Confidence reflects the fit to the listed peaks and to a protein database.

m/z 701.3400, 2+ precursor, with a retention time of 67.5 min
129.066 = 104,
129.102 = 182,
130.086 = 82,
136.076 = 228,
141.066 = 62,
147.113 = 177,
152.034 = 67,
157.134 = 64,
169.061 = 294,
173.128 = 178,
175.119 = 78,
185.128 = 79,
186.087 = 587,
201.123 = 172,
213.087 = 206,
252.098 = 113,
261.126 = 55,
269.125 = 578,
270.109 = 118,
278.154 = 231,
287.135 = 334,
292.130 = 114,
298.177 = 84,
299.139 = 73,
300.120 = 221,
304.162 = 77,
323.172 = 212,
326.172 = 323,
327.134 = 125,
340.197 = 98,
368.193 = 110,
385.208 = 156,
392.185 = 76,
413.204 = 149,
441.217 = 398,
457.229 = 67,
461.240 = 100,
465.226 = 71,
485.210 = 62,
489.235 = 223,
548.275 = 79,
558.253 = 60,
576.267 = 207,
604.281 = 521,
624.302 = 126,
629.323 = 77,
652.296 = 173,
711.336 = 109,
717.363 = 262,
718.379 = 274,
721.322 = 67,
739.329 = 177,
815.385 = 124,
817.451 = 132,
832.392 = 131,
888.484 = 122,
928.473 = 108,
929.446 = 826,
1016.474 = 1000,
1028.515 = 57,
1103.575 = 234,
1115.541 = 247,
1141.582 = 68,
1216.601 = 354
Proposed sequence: GQTVSPDIYYMK
Estimated confidence: very high, 99%
Formula: C63H96N14O20S
Calculated mass: 1400.6646 Da
Precursor error: +0.6 ppm
Source protein: Ubiquitin carboxyl-terminal hydrolase (g.23747, A0A1B6GNB3)
Protein positions: 74-85
Neutral mass: 1400.665 Da
Residues the ladder does not order: G1-Q2
What each peak is: y1-H2O+ (129.102), y1-NH3+ (130.086), imm(Y) (136.076), y1+ (147.113), b2-NH3+ (169.061), internal TV-CO (173.128), b2+ (186.087), internal TV (201.123), internal PD (213.087), y2-NH3+ (261.126), b3-H2O+ (269.125), b3-NH3+ (270.109), y2+ (278.154), b3+ (287.135), internal YY-CO (299.139), internal SPD (300.120), internal PDI (326.172), internal YY (327.134), b4-H2O+ (368.193), internal TVSP (385.208), internal DIY (392.185), internal SPDI (413.204), y3+ (441.217), y7++ (465.226), internal PDIY (489.235), y4+ (604.281), internal PDIYY (652.296), y5+ (717.363), y6+ (832.392), y7+ (929.446), y8+ (1016.474), y9+ (1115.541), y10+ (1216.601)

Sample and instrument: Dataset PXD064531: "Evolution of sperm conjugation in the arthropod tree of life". Sample details: organism: Cuerna striata; material: spermatostyles (pooled from several males); extract: SDS-PAGE gel slice, in-gel tryptic digest; fraction: gel slice 4. The proteins had been digested by trypsin. Acquisition was done on Orbitrap Fusion Lumos.